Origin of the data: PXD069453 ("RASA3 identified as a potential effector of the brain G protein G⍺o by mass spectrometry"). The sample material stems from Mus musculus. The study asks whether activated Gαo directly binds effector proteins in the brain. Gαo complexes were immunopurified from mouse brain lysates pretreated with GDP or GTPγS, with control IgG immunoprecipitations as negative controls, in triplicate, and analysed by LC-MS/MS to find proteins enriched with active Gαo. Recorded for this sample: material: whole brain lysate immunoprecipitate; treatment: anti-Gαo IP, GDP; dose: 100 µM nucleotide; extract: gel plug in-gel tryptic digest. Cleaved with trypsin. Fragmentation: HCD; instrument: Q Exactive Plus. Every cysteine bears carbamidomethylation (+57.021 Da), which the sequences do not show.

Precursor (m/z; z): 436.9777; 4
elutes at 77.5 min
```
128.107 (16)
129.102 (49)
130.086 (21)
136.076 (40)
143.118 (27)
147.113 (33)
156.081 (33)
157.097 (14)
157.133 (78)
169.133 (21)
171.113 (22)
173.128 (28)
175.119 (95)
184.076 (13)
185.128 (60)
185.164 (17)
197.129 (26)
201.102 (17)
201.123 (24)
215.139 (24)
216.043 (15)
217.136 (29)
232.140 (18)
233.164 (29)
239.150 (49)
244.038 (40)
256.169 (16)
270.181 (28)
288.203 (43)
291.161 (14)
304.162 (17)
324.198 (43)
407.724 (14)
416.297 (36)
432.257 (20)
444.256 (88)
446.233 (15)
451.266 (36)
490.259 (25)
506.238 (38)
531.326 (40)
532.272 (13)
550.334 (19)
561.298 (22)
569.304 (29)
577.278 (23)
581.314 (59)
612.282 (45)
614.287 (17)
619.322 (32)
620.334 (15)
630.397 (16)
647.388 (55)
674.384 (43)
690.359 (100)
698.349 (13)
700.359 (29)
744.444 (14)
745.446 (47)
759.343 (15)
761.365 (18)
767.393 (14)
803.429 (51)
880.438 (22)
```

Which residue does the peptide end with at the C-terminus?
Arginine [R].

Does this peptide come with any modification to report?
No, none to report.

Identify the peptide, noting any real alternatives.
- VRPSEEMIELEKER [0.99]

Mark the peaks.
175.119,y1
304.162,y2
432.257,y3
561.298,y4
674.384,y5
803.429,y6
569.304,b5
698.349,b6
239.150,b2-NH3

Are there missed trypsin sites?
1 altogether: after K12.

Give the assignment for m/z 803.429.
That peak, m/z 803.429, is y6: the last 6 residues (ELEKER), charge 1+.